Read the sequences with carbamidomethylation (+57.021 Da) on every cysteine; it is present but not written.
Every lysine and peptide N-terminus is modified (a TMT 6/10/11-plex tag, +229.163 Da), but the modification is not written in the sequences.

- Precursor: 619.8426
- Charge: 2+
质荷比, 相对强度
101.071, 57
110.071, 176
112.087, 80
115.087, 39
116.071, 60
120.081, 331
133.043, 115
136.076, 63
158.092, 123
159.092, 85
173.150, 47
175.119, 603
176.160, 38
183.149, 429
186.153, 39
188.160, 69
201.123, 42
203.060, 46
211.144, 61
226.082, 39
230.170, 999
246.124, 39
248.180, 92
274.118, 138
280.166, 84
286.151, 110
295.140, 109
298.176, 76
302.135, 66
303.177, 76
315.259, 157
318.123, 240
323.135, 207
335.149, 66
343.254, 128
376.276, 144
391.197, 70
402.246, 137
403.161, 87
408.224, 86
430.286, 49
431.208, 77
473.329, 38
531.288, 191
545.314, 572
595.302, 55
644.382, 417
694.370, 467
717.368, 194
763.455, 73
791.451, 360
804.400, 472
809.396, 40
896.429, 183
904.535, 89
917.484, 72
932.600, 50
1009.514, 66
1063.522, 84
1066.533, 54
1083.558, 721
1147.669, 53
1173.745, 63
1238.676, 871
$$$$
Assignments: y1 +R at 175.119, y2 +C at 335.149, y4 +FL at 595.302, y5 +V at 694.370, y6 +D at 809.396, y7 +S at 896.429, b1 +I at 343.254, b2 +S at 430.286, b3 +D at 545.314, b4 +V at 644.382, b5 +F at 791.451, b6 +L at 904.535, y1-NH3 at 158.092, y2-NH3 at 318.123, y3-NH3 at 431.208, a1 at 315.259, a5 at 763.455, precursor at 1238.676, int SDV at 302.135, immonium R-NH3 at 112.087, immonium F at 120.081, immonium C(cam) at 133.043, whole tag at 230.170
Best candidate: ISDVFLCR - firm
PTMs: only the fixed ones
Formula: C52[13C]4H92N13[15N]O15S
Calculated mass: 1237.6692 Da
Precursor mass error: +1.2 ppm
Intensity explained: 56%
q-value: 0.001
Protein's organism: Homo sapiens
Observed mass: 1237.671 Da

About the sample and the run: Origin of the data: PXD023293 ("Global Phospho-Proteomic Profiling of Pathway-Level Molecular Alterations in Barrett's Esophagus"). Sampled organism(s): Homo sapiens. The sample: material: esophageal biopsy; multiplexed: Barrett's esophagus, paired adjacent normal and non-Barrett's control biopsies. Peptides were produced with trypsin as the protease. Instrument used: Q Exactive HF-X. Multiply charged fragments may be listed at their singly charged m/z, since the data were charge-deconvoluted.